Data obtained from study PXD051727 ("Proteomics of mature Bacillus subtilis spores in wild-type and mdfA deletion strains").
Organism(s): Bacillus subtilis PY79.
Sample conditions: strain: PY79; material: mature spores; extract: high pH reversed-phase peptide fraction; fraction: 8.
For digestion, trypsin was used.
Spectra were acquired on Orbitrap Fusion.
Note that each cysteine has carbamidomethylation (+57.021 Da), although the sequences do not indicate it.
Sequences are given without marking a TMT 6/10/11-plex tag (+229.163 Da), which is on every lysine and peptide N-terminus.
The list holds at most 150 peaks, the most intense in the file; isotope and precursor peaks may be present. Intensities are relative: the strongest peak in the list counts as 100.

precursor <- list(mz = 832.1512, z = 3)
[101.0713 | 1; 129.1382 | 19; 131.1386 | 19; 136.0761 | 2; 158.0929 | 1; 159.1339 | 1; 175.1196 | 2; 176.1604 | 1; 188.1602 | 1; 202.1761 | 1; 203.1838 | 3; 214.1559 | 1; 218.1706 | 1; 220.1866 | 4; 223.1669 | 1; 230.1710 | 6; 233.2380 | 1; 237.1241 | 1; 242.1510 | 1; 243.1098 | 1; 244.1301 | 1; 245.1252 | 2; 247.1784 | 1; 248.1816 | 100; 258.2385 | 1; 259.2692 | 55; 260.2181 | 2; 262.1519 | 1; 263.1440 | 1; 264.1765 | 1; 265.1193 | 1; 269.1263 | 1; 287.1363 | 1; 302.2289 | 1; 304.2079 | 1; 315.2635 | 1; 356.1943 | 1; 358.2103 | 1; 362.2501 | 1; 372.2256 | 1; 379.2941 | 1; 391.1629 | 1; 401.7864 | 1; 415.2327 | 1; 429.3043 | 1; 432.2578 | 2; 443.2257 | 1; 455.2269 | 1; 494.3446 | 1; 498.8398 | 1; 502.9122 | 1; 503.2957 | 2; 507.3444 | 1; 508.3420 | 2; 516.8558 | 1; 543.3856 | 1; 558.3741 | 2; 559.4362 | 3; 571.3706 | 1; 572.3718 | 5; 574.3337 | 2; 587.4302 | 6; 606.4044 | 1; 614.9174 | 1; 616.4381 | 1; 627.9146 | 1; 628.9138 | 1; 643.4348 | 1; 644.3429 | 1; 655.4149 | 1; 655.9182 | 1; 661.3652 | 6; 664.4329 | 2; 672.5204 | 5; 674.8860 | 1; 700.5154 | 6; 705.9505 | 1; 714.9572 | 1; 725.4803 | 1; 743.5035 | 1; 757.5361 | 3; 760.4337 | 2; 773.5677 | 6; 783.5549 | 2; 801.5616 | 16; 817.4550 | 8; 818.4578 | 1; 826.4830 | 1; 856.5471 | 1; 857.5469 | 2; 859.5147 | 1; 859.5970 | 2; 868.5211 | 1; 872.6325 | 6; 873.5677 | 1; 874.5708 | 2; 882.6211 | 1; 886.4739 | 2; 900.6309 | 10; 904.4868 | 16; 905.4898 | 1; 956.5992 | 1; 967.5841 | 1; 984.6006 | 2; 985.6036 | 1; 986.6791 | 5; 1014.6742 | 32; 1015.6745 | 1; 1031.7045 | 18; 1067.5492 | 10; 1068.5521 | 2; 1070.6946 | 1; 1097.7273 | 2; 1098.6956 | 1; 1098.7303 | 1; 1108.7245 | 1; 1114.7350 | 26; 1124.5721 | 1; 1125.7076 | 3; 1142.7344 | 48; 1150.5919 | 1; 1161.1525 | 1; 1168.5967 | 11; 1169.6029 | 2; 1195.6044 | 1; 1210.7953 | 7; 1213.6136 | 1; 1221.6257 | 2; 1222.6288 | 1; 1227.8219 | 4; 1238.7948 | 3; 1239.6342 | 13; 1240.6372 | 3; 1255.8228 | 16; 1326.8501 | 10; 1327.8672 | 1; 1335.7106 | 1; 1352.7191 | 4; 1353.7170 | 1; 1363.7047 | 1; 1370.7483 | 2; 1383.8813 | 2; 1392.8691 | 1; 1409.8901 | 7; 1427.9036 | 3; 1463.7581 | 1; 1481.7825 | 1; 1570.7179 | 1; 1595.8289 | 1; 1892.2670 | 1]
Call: KLTVNQLATYSGVSAAGISR (99%)
Formula: C104[13C]8H190N28[15N]2O33; Calculated monoisotopic mass: 2493.4321 Da; Matched intensity: 59%; Backbone bonds with an ion: 18 of 19; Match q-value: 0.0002; Protein match: HTH-type transcriptional repressor RghR (rghR, O32236); Position in protein: 16-35; Taxon: Bacillus subtilis; Stretches of unproven order: G17-I18
Labelled peaks: 175.1196: y1 +R, 262.1519: y2 +S, 432.2578: y4 +GI, 503.2957: y5 +A, 574.3337: y6 +A, 661.3652: y7 +S, 760.4337: y8 +V, 817.4550: y9 +G, 904.4868: y10 +S, 1067.5492: y11 +Y, 1168.5967: y12 +T, 1239.6342: y13 +A, 1352.7191: y14 +L, 587.4302: b1 +K, 700.5154: b2 +L, 801.5616: b3 +T, 900.6309: b4 +V, 1014.6742: b5 +N, 1142.7344: b6 +Q, 1255.8228: b7 +L, 1326.8501: b8 +A, 1427.9036: b9 +T, 158.0929: y1-NH3, 245.1252: y2-NH3, 358.2103: y3-NH3, 415.2327: y4-NH3, 644.3429: y7-NH3, 886.4739: y10-H2O, 1150.5919: y12-H2O, 1221.6257: y13-H2O, 1463.7581: y15-NH3, 783.5549: b3-H2O, 882.6211: b4-H2O, 498.8398: b5-H2O++, 1125.7076: b6-NH3, 1238.7948: b7-NH3, 655.4149: b8-NH3++, 1409.8901: b9-H2O, 559.4362: a1, 672.5204: a2, 773.5677: a3, 872.6325: a4, 986.6791: a5, 1114.7350: a6, 1227.8219: a7, 826.4830: precursor-NH3+++, 214.1559: internal-QL-CO, 237.1241: internal-TY-CO, 242.1510: internal-QL, 243.1098: internal-NQ, 244.1301: internal-SGV, 265.1193: internal-TY, 287.1363: internal-SAAG, 356.1943: internal-NQL, 443.2257: internal-TVNQ, 101.0713: imm(Q), 136.0761: imm(Y), 230.1710: whole tag, 129.1382: reporter ion, 131.1386: reporter ion, 818.4578: y9 M+1, 905.4898: y10 M+1, 1015.6745: b5 M+1, 1068.5521: y11 M+1, 1169.6029: y12 M+1, 1222.6288: y13-H2O M+1, 1240.6372: y13 M+1, 1353.7170: y14 M+1